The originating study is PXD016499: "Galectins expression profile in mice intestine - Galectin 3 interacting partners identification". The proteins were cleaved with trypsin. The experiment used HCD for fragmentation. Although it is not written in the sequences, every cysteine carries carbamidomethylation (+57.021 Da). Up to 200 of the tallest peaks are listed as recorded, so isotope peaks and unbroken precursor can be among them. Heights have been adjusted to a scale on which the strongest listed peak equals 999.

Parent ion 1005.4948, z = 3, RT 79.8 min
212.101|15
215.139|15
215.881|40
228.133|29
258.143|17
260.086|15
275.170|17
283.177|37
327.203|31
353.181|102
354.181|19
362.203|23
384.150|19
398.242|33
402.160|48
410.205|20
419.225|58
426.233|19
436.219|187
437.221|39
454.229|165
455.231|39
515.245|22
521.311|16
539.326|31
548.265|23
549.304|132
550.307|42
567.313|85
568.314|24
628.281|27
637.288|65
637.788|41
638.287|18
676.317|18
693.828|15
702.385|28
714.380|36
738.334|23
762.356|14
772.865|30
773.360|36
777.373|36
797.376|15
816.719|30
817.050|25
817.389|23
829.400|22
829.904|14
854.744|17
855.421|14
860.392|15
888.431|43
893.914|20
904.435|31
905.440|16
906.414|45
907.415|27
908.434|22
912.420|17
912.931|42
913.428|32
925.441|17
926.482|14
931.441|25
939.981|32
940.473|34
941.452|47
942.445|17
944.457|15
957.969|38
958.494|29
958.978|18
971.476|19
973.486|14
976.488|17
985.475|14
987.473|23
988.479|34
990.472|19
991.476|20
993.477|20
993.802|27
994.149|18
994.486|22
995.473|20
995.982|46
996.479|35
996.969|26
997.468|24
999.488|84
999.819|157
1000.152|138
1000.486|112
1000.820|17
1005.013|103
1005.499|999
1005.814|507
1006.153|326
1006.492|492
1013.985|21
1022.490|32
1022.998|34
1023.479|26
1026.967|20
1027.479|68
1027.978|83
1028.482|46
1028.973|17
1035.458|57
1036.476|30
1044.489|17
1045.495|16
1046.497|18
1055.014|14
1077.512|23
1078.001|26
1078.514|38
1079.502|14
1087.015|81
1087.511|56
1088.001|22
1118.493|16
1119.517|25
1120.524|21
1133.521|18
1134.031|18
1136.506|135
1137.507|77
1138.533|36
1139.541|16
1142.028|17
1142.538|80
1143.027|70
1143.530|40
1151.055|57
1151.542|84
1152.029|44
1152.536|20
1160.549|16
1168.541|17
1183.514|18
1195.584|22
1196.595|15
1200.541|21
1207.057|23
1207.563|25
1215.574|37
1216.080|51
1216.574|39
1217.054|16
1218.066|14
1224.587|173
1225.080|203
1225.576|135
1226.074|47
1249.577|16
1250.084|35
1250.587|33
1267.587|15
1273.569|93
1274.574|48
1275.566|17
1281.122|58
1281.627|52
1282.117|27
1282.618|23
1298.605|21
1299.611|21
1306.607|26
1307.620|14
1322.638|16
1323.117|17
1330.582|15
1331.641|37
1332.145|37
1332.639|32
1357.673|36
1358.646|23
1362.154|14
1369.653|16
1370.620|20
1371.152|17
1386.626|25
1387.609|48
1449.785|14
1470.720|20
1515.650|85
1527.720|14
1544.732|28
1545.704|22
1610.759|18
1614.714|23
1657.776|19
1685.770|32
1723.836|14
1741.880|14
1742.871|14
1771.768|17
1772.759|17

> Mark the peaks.
275.170 y2 +QK, 362.203 y3 +S, 419.225 y4 +G, 548.265 y5 +E, 676.317 y6 +Q, 777.373 y7 +T, 906.414 y8 +E, 1035.458 y9 +E, 1136.506 y10 +T, 1273.569 y11 +H, 637.288 y11++, 1386.626 y12 +L, 693.828 y12++, 1544.732 y14 +GT, 772.865 y14++, 1657.776 y15 +L, 829.400 y15++, 893.914 y16++ +E, 957.969 y17++ +K, 1022.490 y18++ +E, 1087.015 y19++ +E, 1151.055 y20++ +Q, 1224.587 y21++ +F, 1281.122 y22++ +L, 1331.641 y23++ +T, 353.181 b3 +(pyro)-QLQ, 454.229 b4 +T, 567.313 b5 +L, 714.380 b6 +F, 971.476 b8 +QE, 1357.673 b11 +EKE, 1470.720 b12 +L, 1741.880 b15 +GTL, 939.981 b16++ +H, 1055.014 b18++ +TE, 1298.605 b22++, 258.143 y2-NH3, 1118.493 y10-H2O, 628.281 y11-H2O++, 1527.720 y14-NH3, 1013.985 y18-NH3++, 1078.514 y19-NH3++, 1142.028 y20-H2O++, 1142.538 y20-NH3++, 1215.574 y21-H2O++, 1322.638 y23-H2O++, 1323.117 y23-NH3++, 436.219 b4-H2O, 549.304 b5-H2O, 1046.497 b18-NH3++, 1362.154 b24-NH3++, 426.233 a4, 999.488 precursor-H2O+++, 215.139 int TL, 402.160 int QEGS, 515.245 int QEEK, 354.181 b3 iso1, 437.221 b4-H2O iso1, 455.231 b4 iso1, 550.307 b5-H2O iso1, 568.314 b5 iso1, 637.788 y11++ iso1, 638.287 y11++ iso2, 773.360 y14++ iso1, 829.904 y15++ iso1, 907.415 y8 iso1, 999.819 precursor-H2O+++ iso1, 1000.152 precursor-H2O+++ iso2, 1000.486 precursor-H2O+++ iso3, 1022.998 y18++ iso1, 1087.511 y19++ iso1, 1137.507 y10 iso1, 1216.080 y21-H2O++ iso1, 1216.574 y21-H2O++ iso2, 1225.080 y21++ iso1, 1225.576 y21++ iso2, 1226.074 y21++ iso3, 1274.574 y11 iso1, 1281.627 y22++ iso1, 1282.117 y22++ iso2, 1282.618 y22++ iso3, 1332.145 y23++ iso1, 1332.639 y23++ iso2, 1742.871 b15 iso1

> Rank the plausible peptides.
(pyro)-QLQTLFQEEKELGTLHTEETQEGSQK
Probability: 99%
Probably mixed in: NIVAVGAGFCDGLGFGDNTK (2+), giving 228.133 b2, 327.203 b3, 398.242 b4, 1023.479 y10, 1515.650 y15, 1614.714 y16